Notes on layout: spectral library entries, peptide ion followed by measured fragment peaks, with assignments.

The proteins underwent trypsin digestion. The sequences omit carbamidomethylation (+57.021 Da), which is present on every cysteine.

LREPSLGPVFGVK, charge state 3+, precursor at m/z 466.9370
219.145 3
229.171 3
248.640 2 b4++
253.160 7 b2-NH3
253.173 2
254.144 2
270.184 5
270.191 5 b2
284.159 3
303.199 26 y3
304.162 5 VFG internal
308.194 6
311.670 2
333.147 2
335.709 2
354.210 3
359.198 3
371.239 10 a3
373.219 3
375.232 6
382.211 3 b3-NH3
383.201 5 REP internal
392.230 2
399.231 30 b3
401.213 11 GPVF internal
411.189 2
434.258 2
442.232 2
450.265 48 y4
452.215 2
470.238 2
472.286 3
496.284 5 b4
500.279 6 PVFGV internal
512.310 3
529.306 4
538.293 3
548.284 2
549.332 35 y5
555.303 2
555.319 16 a5
556.321 19
557.303 8
565.302 40 b5-H2O
569.330 2
583.314 100 b5
595.307 2
622.325 5
640.340 8
646.386 55 y6
650.381 5
650.388 4
666.393 3
668.404 23 a6
678.381 3 b6-H2O
691.411 3
696.400 12 b6
698.408 2
703.410 64 y7
725.423 14 a7
735.401 6 b7-H2O
753.420 25 b7
816.491 11 y8
1105.608 7
Est. probability: 0.99

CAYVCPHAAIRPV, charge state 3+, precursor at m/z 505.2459
207.138 6
213.063 5
235.098 4
263.133 3
264.139 3
280.435 5
307.147 4
324.162 3
336.905 3
341.227 7 AIR internal
355.209 3
377.182 7
378.116 4
395.131 9 b3
395.152 6
396.142 3
412.269 4
421.667 7
428.234 6
430.754 12 y8++
432.799 3
446.081 3
449.149 4
456.289 5
456.752 10
461.243 4
466.186 6 CPHA internal
466.220 3
476.202 16
477.178 5
484.321 4 y4
494.214 3 VCPH internal
499.911 4
501.759 8
502.303 3
515.299 3
520.288 4
533.302 3
555.354 31 y5
560.305 8 y10++
560.804 8 y10++ iso1
565.255 3
565.790 4
584.286 5
592.298 7
618.377 5
626.396 73 y6
627.237 3
628.329 3
629.354 4
637.293 3
641.835 21 y11++
646.366 5
646.384 5
646.498 4
677.364 4 y12++
678.857 10
730.300 3
749.352 5
761.437 4
763.451 100 y7
764.397 3
860.505 56 y8
1020.532 61 y9
Est. probability: 0.99

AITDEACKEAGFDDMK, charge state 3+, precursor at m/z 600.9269
245.069 2
270.163 2
272.086 1
278.145 5 y2
289.126 2
316.107 2
345.165 1
346.119 4 TDE internal
361.112 2 EAC internal
393.173 3 y3
399.142 2
460.712 2
486.261 1
486.286 1
487.594 1
509.724 3 b9++
514.893 2
521.239 3
559.309 1
565.277 1
566.609 1
577.189 2
577.242 1 y15+++
577.922 3
588.912 1
590.290 1
612.736 2
618.241 2
622.281 2
625.297 1
636.264 1 y11++
636.766 3
647.812 2
655.266 3 y5
670.250 1
685.013 1
692.283 5 y12-NH3++
698.372 1
708.886 1
712.291 9 y6
721.775 2
733.275 3
742.369 1
742.983 2
749.799 2 y13-NH3++
762.903 1
783.323 6 y7
799.827 4 y14-H2O++
800.334 5 y14-H2O++ iso1
833.306 9
905.364 1
906.363 2
912.351 2 y8
913.377 7
923.360 1
1013.968 1
1200.503 1 y10
1400.561 9 y12
1515.595 16 y13
1526.635 3
1616.645 100 y14
1728.718 4
1782.746 8
1802.897 3
Est. probability: 0.99